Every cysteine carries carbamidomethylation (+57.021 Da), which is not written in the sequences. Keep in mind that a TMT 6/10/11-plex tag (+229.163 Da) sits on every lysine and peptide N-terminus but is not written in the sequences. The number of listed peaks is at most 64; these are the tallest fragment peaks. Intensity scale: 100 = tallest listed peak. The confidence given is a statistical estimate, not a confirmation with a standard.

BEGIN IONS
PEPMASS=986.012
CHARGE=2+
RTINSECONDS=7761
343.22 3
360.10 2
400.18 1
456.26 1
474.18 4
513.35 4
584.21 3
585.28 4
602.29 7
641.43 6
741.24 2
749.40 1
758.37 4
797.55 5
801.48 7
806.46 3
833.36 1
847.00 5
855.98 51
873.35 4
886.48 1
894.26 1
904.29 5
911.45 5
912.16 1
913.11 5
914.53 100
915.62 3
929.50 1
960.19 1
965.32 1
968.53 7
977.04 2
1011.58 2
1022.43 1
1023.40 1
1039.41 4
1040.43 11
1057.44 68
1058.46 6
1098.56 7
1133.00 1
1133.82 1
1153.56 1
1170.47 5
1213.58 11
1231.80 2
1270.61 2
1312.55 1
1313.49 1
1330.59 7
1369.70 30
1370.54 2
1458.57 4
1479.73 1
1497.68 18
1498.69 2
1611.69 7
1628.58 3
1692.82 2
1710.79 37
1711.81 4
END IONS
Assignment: LGLQCLPSDGVQNVNQ 0.99
Mods: only the fixed ones | Formula: C80[13C]4H140N23[15N]O28S | Cleavages seen: 12 of 15 | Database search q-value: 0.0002 | Measured neutral mass: 1970.009 Da | Order not shown by the fragments: G2-L3, N13-V14, N15-Q16
Fragment assignments: 914.53: b6; 1057.44: y10; 1710.79: b14; 1369.70: b11; 1497.68: b12; 1040.43: y10-NH3; 1213.58: b9; 1098.56: b8; 801.48: b5; 602.29: y5; 1330.59: y12; 641.43: b4; 1058.46: y10 13C; 1170.47: y11; 513.35: b3; 758.37: y7; 1039.41: y10-H2O; 1711.81: b14 13C; 1458.57: y13; 474.18: y4; 873.35: y8; 585.28: y5-NH3; 915.62: b6 13C; 584.21: y5-H2O; 343.22: b1; 1370.54: b11 13C; 1692.82: b14-H2O; 1498.69: b12 13C; 1270.61: b10; 1011.58: b7; 1312.55: y12-H2O; 1479.73: b12-H2O

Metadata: Derived from Homo sapiens. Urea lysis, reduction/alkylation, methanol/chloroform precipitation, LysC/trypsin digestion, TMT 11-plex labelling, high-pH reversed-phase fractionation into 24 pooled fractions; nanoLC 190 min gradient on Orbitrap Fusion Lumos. Sample conditions: run type: fraction series; strain: Jurkat; material: cells; health: T-cell acute lymphoblastic leukemia cell line; time: 4 hours; tmt channels: vehicle (DMSO) x3, ALV1 1 µM, ALV2 1 µM; fraction: 1. Proteins were subjected to digestion with trypsin. Instrument: Orbitrap Fusion Lumos, CID. The fragment scans are low resolution (about ±0.5 m/z).